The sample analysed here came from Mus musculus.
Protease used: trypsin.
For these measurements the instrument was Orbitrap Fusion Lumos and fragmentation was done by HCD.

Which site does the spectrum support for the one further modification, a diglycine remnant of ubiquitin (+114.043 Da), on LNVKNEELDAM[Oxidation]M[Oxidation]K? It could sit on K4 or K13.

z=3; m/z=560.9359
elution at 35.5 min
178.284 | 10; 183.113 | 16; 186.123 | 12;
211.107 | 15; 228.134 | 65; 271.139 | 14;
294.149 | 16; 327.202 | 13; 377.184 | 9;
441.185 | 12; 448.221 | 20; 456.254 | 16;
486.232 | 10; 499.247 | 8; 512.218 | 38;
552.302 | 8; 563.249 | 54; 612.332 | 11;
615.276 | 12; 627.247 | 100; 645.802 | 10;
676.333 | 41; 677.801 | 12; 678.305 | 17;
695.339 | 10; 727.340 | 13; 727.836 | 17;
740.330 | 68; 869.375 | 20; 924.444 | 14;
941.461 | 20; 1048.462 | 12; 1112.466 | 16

Compatible with y4 at 512.218, y5 at 627.247 and y6 at 740.330: K4. Not compatible: K13. The position is K4, as in LNVK[GG]NEELDAM[Oxidation]M[Oxidation]K.

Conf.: 99%
Annotated peaks: 294.15 = y2 | 441.19 = y3 | 512.22 = y4 | 627.25 = y5 | 740.33 = y6 | 869.38 = y7 | 1112.47 = y9 | 677.80 = y10(2+) | 727.34 = y11(2+) | 228.13 = b2 | 327.20 = b3 | 941.46 = b7 | 377.18 = y3-CH4SO | 448.22 = y4-CH4SO | 563.25 = y5-CH4SO | 676.33 = y6-CH4SO | 1048.46 = y9-CH4SO | 645.80 = y10-CH4SO(2+) | 695.34 = y11-CH4SO(2+) | 211.11 = b2-NH3 | 924.44 = b7-NH3 | 456.25 = internal NVK[GG] | 486.23 = internal K[GG]NE | 615.28 = internal K[GG]NEE | 678.31 = y10(2+) 13C | 727.84 = y11(2+) 13C